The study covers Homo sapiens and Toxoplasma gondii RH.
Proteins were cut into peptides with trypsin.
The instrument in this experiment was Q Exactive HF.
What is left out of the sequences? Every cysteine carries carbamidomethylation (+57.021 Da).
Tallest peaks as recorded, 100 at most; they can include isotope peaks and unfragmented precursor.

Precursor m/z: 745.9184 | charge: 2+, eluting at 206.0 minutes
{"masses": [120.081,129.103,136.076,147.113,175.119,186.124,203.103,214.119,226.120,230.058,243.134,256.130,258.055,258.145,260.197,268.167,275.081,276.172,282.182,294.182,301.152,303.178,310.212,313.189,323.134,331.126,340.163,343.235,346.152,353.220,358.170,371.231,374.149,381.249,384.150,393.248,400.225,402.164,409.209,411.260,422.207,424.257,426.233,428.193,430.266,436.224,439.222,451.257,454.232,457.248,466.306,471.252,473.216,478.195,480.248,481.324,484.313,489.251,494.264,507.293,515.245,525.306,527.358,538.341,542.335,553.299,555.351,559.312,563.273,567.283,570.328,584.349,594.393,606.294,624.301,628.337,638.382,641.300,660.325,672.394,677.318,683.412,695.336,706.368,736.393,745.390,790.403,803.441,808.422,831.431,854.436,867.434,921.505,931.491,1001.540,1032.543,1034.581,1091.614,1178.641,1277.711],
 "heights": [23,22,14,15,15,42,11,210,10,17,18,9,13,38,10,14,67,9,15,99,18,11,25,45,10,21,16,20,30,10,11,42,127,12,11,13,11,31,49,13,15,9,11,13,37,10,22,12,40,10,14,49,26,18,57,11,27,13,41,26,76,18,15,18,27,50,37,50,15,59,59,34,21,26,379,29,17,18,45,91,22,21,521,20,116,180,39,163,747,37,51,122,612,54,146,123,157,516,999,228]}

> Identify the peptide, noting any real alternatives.
VNVSGLILAGSADFK (confidence 0.99)

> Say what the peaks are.
120.08 -> imm F, 129.10 -> y1-H2O, 147.11 -> y1, 186.12 -> a2, 214.12 -> b2, 258.15 -> int. SGL, 276.17 -> y2-H2O, 294.18 -> y2, 301.15 -> int. NVS, 313.19 -> b3, 331.13 -> int. GSAD, 358.17 -> int. NVSG, 371.23 -> int. SGLI, 400.23 -> b4, 409.21 -> y3, 457.25 -> b5, 480.25 -> y4, 542.34 -> a6, 553.30 -> b6-NH3, 567.28 -> y5, 570.33 -> b6, 606.29 -> y6-H2O, 624.30 -> y6, 677.32 -> y7-H2O, 683.41 -> b7, 695.34 -> y7, 790.40 -> y8-H2O, 808.42 -> y8, 921.51 -> y9, 1034.58 -> y10, 1091.61 -> y11, 1178.64 -> y12, 1277.71 -> y13
Likely interfering peptide: CNVVGKPVITATQMLESM[Oxidation]IK (3+), giving 260.20 -> y2, 275.08 -> b2, 374.15 -> b3, 473.22 -> b4, 494.26 -> y4, 736.39 -> y6, 867.43 -> y7